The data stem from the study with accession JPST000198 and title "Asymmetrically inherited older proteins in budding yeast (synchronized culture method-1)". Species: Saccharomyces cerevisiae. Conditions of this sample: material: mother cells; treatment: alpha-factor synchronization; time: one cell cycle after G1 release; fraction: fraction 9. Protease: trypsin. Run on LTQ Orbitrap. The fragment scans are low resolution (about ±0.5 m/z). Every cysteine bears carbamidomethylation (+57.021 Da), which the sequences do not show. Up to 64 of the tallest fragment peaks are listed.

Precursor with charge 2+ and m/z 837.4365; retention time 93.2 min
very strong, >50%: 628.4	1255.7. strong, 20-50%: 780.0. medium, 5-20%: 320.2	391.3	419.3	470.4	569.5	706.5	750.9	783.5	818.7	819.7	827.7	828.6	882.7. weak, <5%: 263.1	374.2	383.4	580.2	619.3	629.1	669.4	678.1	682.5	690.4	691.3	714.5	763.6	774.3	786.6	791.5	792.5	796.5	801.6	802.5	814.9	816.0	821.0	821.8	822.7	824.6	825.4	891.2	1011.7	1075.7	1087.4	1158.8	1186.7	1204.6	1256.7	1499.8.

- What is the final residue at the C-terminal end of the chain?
  The residue is arginine (R).

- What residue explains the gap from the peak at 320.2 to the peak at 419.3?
  The separation is 99.1, consistent with valine (V) at residue mass 99.1.

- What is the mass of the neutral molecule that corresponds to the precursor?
  The m/z less the proton mass (1.00728), all multiplied by 2, is 1672.858 Da.

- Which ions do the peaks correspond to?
  383.4 y3, 470.4 y4, 569.5 y5, 682.5 y6, 783.5 y7, 882.7 y8, 1011.7 y9, 1158.8 y10, 1255.7 y11, 628.4 y11^2+, 678.1 y12^2+, 706.5 y13^2+, 780.0 y14^2+, 320.2 b3, 419.3 b4, 792.5 b7, 1499.8 b14, 1186.7 b11-18, 391.3 a4, 1256.7 y11 M+1

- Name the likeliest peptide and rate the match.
  DFGVPFEVTIVSAHR (confident, 99%)

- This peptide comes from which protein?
  Phosphoribosylaminoimidazole carboxylase (ADE2, P21264), residues 427 to 441.

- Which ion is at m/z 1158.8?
  m/z 1158.8 is assigned as y10, that is, the last 10 residues (FEVTIVSAHR), charge 1+.

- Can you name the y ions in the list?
  y3, y4, y5, y6, y7, y8, y9, y10, y11, y12, y13 and y14.